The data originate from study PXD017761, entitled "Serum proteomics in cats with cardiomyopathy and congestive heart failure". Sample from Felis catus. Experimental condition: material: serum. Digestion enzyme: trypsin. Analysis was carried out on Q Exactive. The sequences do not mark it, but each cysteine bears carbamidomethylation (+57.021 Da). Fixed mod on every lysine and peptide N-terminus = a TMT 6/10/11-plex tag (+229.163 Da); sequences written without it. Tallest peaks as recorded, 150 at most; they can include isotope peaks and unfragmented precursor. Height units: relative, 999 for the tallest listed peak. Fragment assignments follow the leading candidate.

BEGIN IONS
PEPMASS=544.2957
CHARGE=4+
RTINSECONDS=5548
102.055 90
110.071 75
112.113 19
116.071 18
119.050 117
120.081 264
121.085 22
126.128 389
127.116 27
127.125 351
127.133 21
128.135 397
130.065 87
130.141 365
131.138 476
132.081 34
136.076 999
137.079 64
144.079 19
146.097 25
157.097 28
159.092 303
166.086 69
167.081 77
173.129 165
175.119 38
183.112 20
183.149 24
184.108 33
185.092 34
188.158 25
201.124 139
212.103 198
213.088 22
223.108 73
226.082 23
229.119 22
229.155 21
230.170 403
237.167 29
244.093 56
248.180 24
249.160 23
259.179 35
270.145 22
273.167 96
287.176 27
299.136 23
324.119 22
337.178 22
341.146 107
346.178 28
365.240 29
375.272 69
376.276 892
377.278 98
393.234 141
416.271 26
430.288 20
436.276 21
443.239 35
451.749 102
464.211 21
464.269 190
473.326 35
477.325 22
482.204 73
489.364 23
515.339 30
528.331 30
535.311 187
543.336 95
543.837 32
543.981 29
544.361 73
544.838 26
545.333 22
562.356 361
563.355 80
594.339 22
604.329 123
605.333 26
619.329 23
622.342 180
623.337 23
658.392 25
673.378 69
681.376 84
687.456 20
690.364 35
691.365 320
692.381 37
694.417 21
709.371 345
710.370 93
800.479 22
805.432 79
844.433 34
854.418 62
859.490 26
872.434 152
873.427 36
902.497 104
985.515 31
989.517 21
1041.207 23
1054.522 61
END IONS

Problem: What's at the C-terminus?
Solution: The residue is lysine (K).

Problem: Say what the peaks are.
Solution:
102.055	imm(E)
126.128	reporter ion
127.125	reporter ion
127.133	reporter ion
128.135	reporter ion
130.141	reporter ion
131.138	reporter ion
136.076	imm(Y)
137.079	imm(Y) M+1
157.097	internal SP-CO
159.092	imm(W)
167.081	internal SP-H2O
173.129	internal LS-CO
183.112	internal LS-H2O
184.108	internal PN-CO
185.092	internal SP
201.124	internal LS
212.103	internal PN
226.082	internal NE-H2O
230.170	intact tag
244.093	internal NE
273.167	y2-NH3++
299.136	internal SPN
341.146	internal PNE
365.240	a1
376.276	y1
377.278	y1 M+1
393.234	b1
436.276	a2
443.239	y5-NH3++
451.749	y5++
464.269	b2
535.311	b3
562.356	y2
563.355	y2 M+1
604.329	b4-H2O
605.333	b4-H2O M+1
622.342	b4
673.378	y3-H2O
681.376	a5
691.365	b5-H2O
709.371	b5
710.370	b5 M+1
805.432	y4
844.433	a6
854.418	b6-H2O
872.434	b6
902.497	y5
985.515	b7
989.517	y6
1054.522	b8-H2O

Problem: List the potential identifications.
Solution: YAASSYLSLSPNEWK
Match confidence: almost certain, 99%

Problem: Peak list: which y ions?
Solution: y1, y2, y4, y5 and y6.

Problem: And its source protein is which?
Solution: Ig-like domain-containing protein (A0ABI7XRD6), residues 66 to 80; number of other genes with the same peptide: 17.

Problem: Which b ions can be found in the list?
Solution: b1, b2, b3, b4, b5, b6 and b7.

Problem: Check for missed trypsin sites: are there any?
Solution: No site was missed.